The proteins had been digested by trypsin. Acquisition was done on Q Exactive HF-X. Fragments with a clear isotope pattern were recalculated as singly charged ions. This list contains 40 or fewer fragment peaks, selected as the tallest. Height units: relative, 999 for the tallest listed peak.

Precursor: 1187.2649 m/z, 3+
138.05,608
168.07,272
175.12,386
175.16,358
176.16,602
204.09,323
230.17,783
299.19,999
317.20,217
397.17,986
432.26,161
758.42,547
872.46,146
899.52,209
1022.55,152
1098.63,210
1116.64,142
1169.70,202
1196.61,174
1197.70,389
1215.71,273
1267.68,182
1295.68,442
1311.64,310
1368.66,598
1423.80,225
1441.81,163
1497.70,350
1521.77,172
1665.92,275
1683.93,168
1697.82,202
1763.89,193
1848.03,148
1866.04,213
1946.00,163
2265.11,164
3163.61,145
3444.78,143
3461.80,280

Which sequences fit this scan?
(tmt)-S(ph)PGSNSK(tmt)VPEIEVTVEGPNNNNPQTSAVR (confidence 90%); or (tmt)-SPGS(ph)NSK(tmt)VPEIEVTVEGPNNNNPQTSAVR (confidence 5%)

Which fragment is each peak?
- y_1, 175.12
- tag ion, 230.17
- b_1, 397.17
- y_4, 432.26
- y_7, 758.42
- y_8, 872.46
- b_7-H3PO4, 1098.63
- b_7, 1196.61
- b_8-H3PO4, 1197.70
- a_8, 1267.68
- b_8, 1295.68
- y_12, 1311.64
- y_13, 1368.66
- b_10-H3PO4, 1423.80
- y_14, 1497.70
- b_10, 1521.77
- b_12-H3PO4, 1665.92
- y_16, 1697.82
- b_12, 1763.89
- b_14-H3PO4, 1866.04
- b_14-H2O, 1946.00
- y_21, 2265.11
- y_28, 3163.61